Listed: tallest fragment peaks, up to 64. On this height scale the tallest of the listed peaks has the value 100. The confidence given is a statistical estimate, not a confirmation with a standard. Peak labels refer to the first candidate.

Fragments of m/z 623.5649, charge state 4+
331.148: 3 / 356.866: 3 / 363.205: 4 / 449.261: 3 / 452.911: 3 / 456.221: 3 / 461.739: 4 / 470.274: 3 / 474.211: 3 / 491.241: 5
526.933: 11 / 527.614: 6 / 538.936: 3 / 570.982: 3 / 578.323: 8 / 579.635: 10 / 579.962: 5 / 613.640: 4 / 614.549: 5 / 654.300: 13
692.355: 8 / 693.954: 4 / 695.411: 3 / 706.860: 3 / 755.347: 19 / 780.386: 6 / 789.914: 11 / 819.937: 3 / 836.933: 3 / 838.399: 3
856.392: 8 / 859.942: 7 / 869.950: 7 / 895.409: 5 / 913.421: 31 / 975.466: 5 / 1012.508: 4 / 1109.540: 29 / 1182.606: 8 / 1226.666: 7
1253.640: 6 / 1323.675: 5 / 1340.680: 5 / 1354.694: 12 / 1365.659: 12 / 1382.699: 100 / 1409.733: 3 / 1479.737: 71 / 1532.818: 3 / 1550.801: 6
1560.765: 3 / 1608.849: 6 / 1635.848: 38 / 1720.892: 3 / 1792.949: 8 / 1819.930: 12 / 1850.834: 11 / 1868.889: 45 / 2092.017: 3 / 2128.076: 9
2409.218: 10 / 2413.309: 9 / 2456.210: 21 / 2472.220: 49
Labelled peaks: 491.241 [y4], 654.300 [y5], 755.347 [y6], 856.392 [y7], 913.421 [y8], 1012.508 [y9], 1109.540 [y10], 470.274 [b7 2+], 356.866 [b8 3+], 1182.606 [b9], 1253.640 [b10], 1382.699 [b11], 1479.737 [b12], 789.914 [b13 2+], 526.933 [b13 3+], 1635.848 [b14], 579.635 [b15 3+], 474.211 [y4-NH3], 838.399 [y7-H2O], 895.409 [y8-H2O], 1365.659 [b11-NH3], 859.942 [b15-H2O 2+], 1819.930 [b16-H2O], 1354.694 [a11], 579.962 [b15 3+ isotope]
Matches:
* RLRLREDENAEPVGTTYQKTD, 99%
Modified residues: none | Theoretical neutral mass: 2490.2463 Da | Error: -6.3 ppm | Intensity explained: 59% | Bonds covered: 11 of 20 | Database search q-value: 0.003 | From protein: Drebrin (Dbn1, Q07266) | Taxon: Rattus norvegicus | Precursor neutral mass: 2490.230 Da | Residues the ladder does not order: R1-D7, Q18-D21

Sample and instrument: Source organism: Rattus norvegicus. Undigested sample; no protease applied. Run on timsTOF Pro 2.